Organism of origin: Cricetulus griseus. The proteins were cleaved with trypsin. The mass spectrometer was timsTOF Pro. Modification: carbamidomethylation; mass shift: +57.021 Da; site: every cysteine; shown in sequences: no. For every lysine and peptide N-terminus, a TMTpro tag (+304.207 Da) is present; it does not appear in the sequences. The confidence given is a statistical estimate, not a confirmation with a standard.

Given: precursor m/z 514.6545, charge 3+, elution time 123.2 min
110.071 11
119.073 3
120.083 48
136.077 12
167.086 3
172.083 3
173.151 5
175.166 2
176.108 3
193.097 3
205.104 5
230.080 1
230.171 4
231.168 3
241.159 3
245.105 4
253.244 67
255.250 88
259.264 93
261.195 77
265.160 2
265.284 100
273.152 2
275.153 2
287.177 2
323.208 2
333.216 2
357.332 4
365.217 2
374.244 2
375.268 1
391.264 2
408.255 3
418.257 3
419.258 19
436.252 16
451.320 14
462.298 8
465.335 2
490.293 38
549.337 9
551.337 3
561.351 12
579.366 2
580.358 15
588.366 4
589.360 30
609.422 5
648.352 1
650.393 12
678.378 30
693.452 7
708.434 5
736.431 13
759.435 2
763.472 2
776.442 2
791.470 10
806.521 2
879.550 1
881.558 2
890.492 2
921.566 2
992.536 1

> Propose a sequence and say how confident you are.
NAVFLLEK (99%)

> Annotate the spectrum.
451.320 (y1) | 580.358 (y2) | 693.452 (y3) | 806.521 (y4) | 419.258 (b1) | 490.293 (b2) | 589.360 (b3) | 736.431 (b4) | 391.264 (a1) | 462.298 (a2) | 708.434 (a4) | 374.244 (int. FLL) | 120.083 (immonium F)

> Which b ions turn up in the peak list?
b1, b2, b3 and b4.

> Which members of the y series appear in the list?
y1, y2, y3 and y4.

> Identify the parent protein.
Ubiquitin-like modifier-activating enzyme 6 (Uba6, A0A8C2LMY7), residues 823 to 830; number of other genes with the same peptide: 1.

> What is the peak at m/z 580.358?
The peak at m/z 580.358 belongs to y2, i.e. the last 2 residues (EK), charge 1+.